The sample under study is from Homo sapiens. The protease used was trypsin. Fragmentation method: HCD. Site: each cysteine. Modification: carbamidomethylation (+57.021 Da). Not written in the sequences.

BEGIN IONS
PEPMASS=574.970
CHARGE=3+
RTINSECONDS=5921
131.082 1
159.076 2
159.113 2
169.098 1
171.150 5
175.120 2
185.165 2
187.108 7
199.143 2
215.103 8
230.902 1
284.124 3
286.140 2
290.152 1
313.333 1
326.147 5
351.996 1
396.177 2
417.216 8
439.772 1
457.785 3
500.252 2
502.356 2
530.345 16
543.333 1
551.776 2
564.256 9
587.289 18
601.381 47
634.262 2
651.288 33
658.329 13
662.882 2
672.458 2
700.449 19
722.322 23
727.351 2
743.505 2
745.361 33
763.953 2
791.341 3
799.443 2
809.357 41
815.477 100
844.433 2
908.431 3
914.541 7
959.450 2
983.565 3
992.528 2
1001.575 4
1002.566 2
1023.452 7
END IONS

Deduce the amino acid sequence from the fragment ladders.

Precursor m/z = 574.970, charge = 3+, neutral mass = 1721.888 Da.

The y series goes from the C-terminus, and its starting value is water plus a proton (19.018):
y1 175.120: +156.102 = R
y3 417.216: +242.096 = maybe N + Q; order not shown
y4 564.256: +147.040 = M(+15.99)
y5 651.288: +87.032 = S
y6 722.322: +71.034 = A
y7 809.357: +87.035 = S
y8 908.431: +99.074 = V
y9 1023.452: +115.021 = D
From the last y ion to the intact peptide (MH+): 699.44 = a stretch of undetermined residues

The b-ion series, read from the N-terminus, with a start of 1.007 (one proton):
b(n) 530.345: +529.338 = a stretch of undetermined residues
b(n) 601.381: +71.036 = A
b(n) 700.449: +99.068 = V
b(n) 815.477: +115.028 = D
b(n) 914.541: +99.064 = V
b(n) 1001.575: +87.034 = S

These singly charged ions give only part of the sequence: <gap 529.338>AVDVSASM[+15.9949]<gap 242.096>R.

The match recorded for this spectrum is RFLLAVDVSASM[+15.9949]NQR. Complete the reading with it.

- RFLL: calculated 529.338, observed 529.338
- NQ: calculated 242.102, observed 242.096
The whole peptide comes to 1721.888 Da, against 1721.888 measured.

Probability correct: 99%
Fragment annotation: 131.082 (int. SA-CO) | 159.076 (int. SA) | 159.113 (int. VS-CO) | 169.098 (int. VS-H2O) | 175.120 (y1) | 187.108 (int. VS) | 215.103 (int. VD) | 286.140 (int. AVD) | 326.147 (y5 2+) | 396.177 (y7-H2O 2+) | 417.216 (y3) | 530.345 (b4) | 564.256 (y4) | 587.289 (y5-CH4SO) | 601.381 (b5) | 634.262 (y5-NH3) | 651.288 (y5) | 658.329 (y6-CH4SO) | 672.458 (a6) | 700.449 (b6) | 722.322 (y6) | 745.361 (y7-CH4SO) | 791.341 (y7-H2O) | 809.357 (y7) | 815.477 (b7) | 908.431 (y8) | 914.541 (b8) | 959.450 (y9-CH4SO) | 983.565 (b9-H2O) | 1001.575 (b9) | 1023.452 (y9)